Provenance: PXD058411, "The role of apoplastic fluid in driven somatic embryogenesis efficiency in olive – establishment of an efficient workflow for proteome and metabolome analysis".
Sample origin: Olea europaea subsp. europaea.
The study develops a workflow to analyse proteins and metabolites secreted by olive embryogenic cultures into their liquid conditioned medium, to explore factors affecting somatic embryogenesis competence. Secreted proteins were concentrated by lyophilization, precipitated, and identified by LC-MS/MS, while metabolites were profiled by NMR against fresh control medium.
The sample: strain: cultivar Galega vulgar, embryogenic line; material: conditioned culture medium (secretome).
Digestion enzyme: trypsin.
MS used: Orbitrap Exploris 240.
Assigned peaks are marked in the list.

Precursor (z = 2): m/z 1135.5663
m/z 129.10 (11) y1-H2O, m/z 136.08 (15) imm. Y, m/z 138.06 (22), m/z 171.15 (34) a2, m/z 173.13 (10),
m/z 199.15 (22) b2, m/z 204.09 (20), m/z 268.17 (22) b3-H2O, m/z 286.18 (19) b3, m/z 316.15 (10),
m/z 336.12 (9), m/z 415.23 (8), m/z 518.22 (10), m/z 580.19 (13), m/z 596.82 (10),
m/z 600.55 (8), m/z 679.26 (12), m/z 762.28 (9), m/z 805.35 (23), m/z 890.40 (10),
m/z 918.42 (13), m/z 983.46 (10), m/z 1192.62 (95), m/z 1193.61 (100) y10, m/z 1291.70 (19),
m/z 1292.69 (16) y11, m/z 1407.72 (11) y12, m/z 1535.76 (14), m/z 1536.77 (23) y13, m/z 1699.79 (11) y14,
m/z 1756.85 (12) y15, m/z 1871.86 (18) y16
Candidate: VVSIDGYEDVPTYN[+0.9840]EEALKK - 0.50; else another sequence or form - 0.50